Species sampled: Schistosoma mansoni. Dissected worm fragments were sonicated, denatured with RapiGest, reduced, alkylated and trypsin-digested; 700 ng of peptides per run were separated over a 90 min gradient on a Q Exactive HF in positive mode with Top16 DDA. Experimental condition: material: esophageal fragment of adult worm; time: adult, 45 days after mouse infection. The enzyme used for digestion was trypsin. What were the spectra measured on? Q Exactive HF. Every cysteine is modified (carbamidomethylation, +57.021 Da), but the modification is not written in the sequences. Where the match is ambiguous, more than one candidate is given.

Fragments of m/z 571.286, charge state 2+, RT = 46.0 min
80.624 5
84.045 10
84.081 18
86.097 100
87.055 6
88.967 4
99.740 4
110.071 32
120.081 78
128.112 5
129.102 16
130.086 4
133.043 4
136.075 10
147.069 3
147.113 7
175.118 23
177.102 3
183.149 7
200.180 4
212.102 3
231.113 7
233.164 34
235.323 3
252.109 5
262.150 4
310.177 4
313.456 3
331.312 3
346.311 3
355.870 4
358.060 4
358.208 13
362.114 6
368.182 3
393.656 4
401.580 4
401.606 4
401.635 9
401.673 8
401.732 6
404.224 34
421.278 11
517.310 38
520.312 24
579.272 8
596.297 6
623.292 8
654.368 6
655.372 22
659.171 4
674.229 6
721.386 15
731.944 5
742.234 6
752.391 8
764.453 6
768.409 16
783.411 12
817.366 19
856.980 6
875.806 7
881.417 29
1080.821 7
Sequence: FLCSNPLYK
Estimated probability: 0.95
PTMs: only the fixed ones
Elemental formula: C53H80N12O14S
Theoretical neutral mass: 1140.5638 Da
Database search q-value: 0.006
Precursor neutral mass: 1140.557 Da
Order not shown by the fragments: F1-L2, S4-N5, P6-L7
Annotation: 86.097 = L/I immonium | 120.081 = F immonium | 233.164 = a2+ | 881.417 = y7+ | 520.312 = y4+ | 84.081 = K-NH3 immonium | 129.102 = y1-H2O+ | 721.386 = y6+ | 136.075 = Y immonium | 147.113 = y1+ | 87.055 = N immonium | 362.114 = CSN internal | 310.177 = y2+ | 130.086 = y1-NH3+ | 133.043 = C(cam) immonium